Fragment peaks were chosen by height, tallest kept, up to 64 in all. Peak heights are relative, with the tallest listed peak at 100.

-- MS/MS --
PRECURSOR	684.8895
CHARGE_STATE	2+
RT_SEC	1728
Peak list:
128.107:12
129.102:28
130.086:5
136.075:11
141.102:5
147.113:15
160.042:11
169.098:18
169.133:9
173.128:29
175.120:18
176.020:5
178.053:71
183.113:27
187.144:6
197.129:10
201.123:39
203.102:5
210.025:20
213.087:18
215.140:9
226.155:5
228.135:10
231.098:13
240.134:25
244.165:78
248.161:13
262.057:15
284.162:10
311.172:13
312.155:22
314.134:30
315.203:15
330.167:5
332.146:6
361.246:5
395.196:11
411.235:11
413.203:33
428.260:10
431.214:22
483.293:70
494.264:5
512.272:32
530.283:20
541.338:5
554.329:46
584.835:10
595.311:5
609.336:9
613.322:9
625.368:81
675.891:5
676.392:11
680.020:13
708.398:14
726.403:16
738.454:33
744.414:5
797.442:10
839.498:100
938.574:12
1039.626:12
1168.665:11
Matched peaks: y1 147.113; y2 244.165; y3 315.203; y5 483.293; y6 554.329; y7 625.368; y8 738.454; y9 839.498; y10 938.574; y11 1039.626; y12 1168.665; y12^2+ 584.835; b2 201.123; b3 330.167; b4 431.214; b5 530.283; b7 744.414; y1-H2O 129.102; y1-NH3 130.086; y2-H2O 226.155; b2-H2O 183.113; b3-H2O 312.155; b4-H2O 413.203; b5-H2O 512.272; b6-H2O 613.322; b7-H2O 726.403; b8-H2O 797.442; a2 173.128; precursor-H2O^2+ 675.891; internal AP-CO 141.102; internal AP 169.098; internal TI-CO 187.144; internal TI-H2O 197.129; internal TE-CO 203.102; internal TE-H2O 213.087; internal TI 215.140; internal TE 231.098; internal AAP 240.134; internal AAPA 311.172; internal TET-H2O 314.134; internal TET 332.146
Leading candidate: VTETVTIAAPAAPK
P(correct): 99%
PTMs: none | Elemental formula: C61H105N15O20 | Monoisotopic mass: 1367.7660 Da | Share of listed intensity explained: 76% | From protein: Elongation factor 1-beta (efa1B, Q9GRF8) | Observed mass: 1367.764 Da | Stretches of unproven order: V1-T2, P10-A11

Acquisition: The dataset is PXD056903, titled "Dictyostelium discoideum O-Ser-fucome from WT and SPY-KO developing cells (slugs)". The specimen is from Dictyostelium discoideum. O-fucosylated proteins of Dictyostelium discoideum slugs were captured by immunoprecipitation with anti-O-Ser-fucose antibodies. Wild-type AX3 was compared with a spy knockout lacking the O-fucosyltransferase, using three biological replicates with three technical replicates each. Experimental condition: strain: AX3; genotype: wild type; treatment: immunoprecipitation with anti-O-Ser-fucose antibody; extract: anti-FOS immunoprecipitate. The peptides come from proteins digested with trypsin. Spectra from Q Exactive Plus, fragmentation method HCD.